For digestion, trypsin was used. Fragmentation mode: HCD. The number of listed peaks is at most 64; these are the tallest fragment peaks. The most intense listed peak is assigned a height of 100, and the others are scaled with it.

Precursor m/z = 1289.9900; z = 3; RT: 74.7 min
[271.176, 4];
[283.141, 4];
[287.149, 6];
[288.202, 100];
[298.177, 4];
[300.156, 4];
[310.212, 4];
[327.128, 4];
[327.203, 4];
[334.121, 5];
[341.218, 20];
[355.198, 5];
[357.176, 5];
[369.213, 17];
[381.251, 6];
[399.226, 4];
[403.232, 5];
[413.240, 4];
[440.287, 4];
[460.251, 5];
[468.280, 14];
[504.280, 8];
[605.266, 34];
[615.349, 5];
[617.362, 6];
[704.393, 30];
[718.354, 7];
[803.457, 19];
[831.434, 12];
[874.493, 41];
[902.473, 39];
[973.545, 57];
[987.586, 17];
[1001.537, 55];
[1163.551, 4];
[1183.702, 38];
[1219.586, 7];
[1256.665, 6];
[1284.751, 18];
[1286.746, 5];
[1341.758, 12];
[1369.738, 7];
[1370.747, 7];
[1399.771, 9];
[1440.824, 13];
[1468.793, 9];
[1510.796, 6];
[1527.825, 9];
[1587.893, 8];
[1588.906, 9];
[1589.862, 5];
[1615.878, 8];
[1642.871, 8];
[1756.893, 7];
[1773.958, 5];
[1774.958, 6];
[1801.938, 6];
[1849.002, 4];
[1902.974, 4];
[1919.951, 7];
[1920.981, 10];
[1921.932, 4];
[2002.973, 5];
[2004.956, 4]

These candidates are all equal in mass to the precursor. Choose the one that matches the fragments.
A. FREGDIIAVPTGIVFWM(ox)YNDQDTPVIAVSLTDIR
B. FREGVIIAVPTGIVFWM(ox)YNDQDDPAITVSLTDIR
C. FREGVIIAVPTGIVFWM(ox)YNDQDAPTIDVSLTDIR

Answer A: FREGDIIAVPTGIVFWM(ox)YNDQDTPVIAVSLTDIR. Ion types: b and y; matched: 25 for A, 7 for B and 8 for C.

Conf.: secure
Annotation: {"288.202": "y2", "403.232": "y3", "504.280": "y4", "617.362": "y5", "704.393": "y6", "803.457": "y7", "874.493": "y8", "987.586": "y9", "1183.702": "y11", "1284.751": "y12", "1399.771": "y13", "1527.825": "y14", "1642.871": "y15", "1756.893": "y16", "1919.951": "y17", "605.266": "b5", "718.354": "b6", "831.434": "b7", "902.473": "b8", "1001.537": "b9", "1256.665": "b12", "1369.738": "b13", "1468.793": "b14", "1615.878": "b15", "1801.938": "b16", "271.176": "y2-NH3", "1510.796": "y14-NH3", "1902.974": "y17-NH3", "287.149": "b2-NH3", "973.545": "a9", "1341.758": "a13", "1440.824": "a14", "1587.893": "a15", "1773.958": "a16", "298.177": "internal-VPT", "310.212": "internal-PVI", "334.121": "internal-WM(ox)", "355.198": "internal-VPTG", "369.213": "internal-AVPT", "381.251": "internal-IAVP", "399.226": "internal-GDII", "413.240": "internal-DIIA", "468.280": "internal-PTGIV", "615.349": "internal-PTGIVF", "1370.747": "b13+i", "1588.906": "a15+i", "1774.958": "a16+i"}